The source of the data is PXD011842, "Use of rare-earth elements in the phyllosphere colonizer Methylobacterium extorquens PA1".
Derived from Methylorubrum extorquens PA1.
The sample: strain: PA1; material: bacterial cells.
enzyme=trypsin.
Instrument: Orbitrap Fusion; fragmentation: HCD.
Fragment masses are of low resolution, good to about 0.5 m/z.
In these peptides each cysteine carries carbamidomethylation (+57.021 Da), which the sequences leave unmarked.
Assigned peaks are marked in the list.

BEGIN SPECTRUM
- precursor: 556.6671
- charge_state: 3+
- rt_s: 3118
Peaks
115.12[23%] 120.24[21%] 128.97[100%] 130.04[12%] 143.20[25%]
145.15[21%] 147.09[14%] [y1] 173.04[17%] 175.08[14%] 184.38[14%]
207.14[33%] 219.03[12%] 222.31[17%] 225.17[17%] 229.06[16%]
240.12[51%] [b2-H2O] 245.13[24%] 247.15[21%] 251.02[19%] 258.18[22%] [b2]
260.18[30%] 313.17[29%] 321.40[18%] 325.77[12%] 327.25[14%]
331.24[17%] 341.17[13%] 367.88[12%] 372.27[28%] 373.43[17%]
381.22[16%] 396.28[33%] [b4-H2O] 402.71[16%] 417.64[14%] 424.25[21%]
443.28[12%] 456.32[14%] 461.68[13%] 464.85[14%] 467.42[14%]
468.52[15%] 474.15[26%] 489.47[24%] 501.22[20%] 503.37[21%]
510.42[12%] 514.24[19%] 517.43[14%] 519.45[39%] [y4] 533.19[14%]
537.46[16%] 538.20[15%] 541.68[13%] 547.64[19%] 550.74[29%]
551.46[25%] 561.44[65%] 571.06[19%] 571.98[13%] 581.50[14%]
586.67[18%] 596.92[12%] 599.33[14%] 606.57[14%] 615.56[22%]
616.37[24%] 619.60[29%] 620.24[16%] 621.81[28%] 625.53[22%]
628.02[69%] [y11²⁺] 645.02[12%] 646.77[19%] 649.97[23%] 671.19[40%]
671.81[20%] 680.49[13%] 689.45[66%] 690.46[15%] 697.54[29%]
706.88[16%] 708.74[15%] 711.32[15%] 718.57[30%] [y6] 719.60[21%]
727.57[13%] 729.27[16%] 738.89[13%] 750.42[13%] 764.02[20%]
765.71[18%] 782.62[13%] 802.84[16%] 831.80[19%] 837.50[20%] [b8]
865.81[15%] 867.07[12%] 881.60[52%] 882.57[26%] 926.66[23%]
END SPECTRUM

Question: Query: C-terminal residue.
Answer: Lysine, i.e. K.

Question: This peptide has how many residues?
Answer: Length: 15 residues.

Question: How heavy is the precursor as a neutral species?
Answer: A neutral mass of 1666.979 Da follows from (m/z − 1.00728) × 3.

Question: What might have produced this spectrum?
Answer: EKGVPLVNIAQPFKK
Probability: 95%